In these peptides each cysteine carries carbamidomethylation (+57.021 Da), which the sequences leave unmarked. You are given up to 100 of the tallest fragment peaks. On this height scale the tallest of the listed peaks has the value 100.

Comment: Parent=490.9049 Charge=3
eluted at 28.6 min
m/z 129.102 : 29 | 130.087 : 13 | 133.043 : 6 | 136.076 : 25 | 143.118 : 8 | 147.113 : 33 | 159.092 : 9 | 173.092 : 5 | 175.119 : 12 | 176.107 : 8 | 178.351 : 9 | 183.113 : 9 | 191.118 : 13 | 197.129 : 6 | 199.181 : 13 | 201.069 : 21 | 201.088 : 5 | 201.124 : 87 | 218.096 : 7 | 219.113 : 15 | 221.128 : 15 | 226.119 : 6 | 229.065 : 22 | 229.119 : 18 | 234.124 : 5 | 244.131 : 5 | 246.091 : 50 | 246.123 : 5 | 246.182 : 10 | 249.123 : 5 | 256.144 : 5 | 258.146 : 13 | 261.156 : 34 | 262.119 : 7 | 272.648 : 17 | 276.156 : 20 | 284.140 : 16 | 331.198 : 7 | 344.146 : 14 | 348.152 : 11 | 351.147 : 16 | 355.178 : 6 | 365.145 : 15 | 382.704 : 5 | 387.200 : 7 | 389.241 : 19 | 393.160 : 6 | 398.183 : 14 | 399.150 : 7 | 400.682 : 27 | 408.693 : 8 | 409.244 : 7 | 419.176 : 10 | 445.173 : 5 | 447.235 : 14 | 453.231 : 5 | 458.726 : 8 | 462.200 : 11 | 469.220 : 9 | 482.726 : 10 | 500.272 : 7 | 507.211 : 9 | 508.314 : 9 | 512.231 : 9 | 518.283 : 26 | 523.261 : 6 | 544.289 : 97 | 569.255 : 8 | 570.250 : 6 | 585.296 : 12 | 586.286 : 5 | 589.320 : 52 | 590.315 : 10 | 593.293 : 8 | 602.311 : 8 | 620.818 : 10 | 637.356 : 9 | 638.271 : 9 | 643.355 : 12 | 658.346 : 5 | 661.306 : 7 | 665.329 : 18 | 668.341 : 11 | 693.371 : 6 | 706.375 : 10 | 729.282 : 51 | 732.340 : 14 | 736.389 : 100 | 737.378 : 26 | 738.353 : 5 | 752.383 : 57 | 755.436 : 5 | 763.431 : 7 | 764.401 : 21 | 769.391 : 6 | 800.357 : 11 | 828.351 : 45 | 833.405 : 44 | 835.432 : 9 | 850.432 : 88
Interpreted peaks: y1 +K (147.113); y2 +N (261.156); y3 +W (447.235); y4 +P (544.289); y4++ (272.648); y5 +V (643.355); b3 +CTH (399.150); b4 +L (512.231); b5 +G (569.255); b6 +C (729.282); b6++ (365.145); b7 +V (828.351); y1-H2O (129.102); y1-NH3 (130.087); y2-NH3 (244.131); a1 (133.043); a7 (800.357); internal-PWN (398.183); immonium W (159.092)
Potential peptides:
1) CTHLGCVVPWNK (confidence 99%)
Calculated mass: 1469.6908 Da; Error: +1.4 ppm; Backbone bonds with an ion: 9 of 11; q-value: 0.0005; Peptide ends: one end was not made by the enzyme; Stretches of unproven order: C1-H3

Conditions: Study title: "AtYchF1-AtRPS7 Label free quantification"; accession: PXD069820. Material from Arabidopsis thaliana was analysed. Experimental condition: material: whole seedlings; time: 11 days old. The proteins had been digested by trypsin. Peptides were fragmented with HCD and the spectra were recorded on Orbitrap Fusion Lumos.